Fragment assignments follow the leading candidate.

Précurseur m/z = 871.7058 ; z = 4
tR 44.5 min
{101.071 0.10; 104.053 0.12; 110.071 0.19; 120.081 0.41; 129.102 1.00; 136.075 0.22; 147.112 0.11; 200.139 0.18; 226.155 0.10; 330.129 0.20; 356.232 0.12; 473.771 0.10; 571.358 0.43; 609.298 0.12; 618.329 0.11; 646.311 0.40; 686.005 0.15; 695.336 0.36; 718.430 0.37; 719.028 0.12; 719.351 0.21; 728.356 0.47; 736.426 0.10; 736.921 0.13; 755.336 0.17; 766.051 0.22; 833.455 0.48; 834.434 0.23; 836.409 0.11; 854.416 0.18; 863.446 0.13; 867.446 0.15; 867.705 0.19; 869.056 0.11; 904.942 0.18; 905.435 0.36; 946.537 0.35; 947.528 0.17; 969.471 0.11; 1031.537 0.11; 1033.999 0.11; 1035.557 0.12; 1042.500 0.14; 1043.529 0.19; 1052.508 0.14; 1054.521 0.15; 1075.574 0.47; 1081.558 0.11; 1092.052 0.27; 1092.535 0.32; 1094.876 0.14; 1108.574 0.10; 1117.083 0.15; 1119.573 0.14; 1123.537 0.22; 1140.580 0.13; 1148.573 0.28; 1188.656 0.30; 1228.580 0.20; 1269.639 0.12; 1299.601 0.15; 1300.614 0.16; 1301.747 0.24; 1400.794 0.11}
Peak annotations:
m/z 147.112: y1 +K
m/z 571.358: y6
m/z 718.430: y7 +F
m/z 833.455: y8 +D
m/z 946.537: y9 +L
m/z 473.771: y9^2
m/z 1075.574: y10 +E
m/z 1188.656: y11 +L
m/z 1301.747: y12 +L
m/z 1400.794: y13 +V
m/z 1035.557: y19^2
m/z 1117.083: y20^2 +Y
m/z 1043.529: y28^3
m/z 356.232: b3 +KNI
m/z 618.329: b5 +FD
m/z 905.435: b8 +TDA
m/z 1052.508: b9 +F
m/z 1123.537: b10 +A
m/z 836.409: b15^2
m/z 904.942: b16^2 +H
m/z 646.311: b17^3 +Q
m/z 1042.500: b18^2 +F
m/z 695.336: b18^3
m/z 728.356: b19^3 +V
m/z 1148.573: b20^2 +L
m/z 766.051: b20^3
m/z 1269.639: b22^2 +LE
m/z 129.102: y1-H2O
m/z 1108.574: y20-NH3^2
m/z 1033.999: b18-NH3^2
m/z 867.446: precursor-NH3^4
m/z 200.139: int(AK)
m/z 226.155: int(PK)
m/z 101.071: Imm-Q
m/z 110.071: Imm-H
m/z 120.081: Imm-F
m/z 136.075: Imm-Y
Assignment: KNIFDTDAFAKYAADHQFVLLELDFPKAAGK
Certainty: 99%
Lower-ranked matches: none close
Elemental formula: C163H243N39O46; Bond coverage: 19 of 30; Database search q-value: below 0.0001; Order not fixed by the main ion series: K1-I3, F4-D5, T6-A8, A13-D15, P26-G30

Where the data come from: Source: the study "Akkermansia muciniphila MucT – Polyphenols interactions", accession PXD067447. Sample organism: Akkermansia muciniphila ATCC BAA-835. Conditions of this sample: strain: MucT (ATCC BAA-835); material: cells; medium: basal medium; treatment: vehicle control; time: 21 h. enzyme=trypsin. MS2 spectra: HCD, acquired on Orbitrap Exploris 480.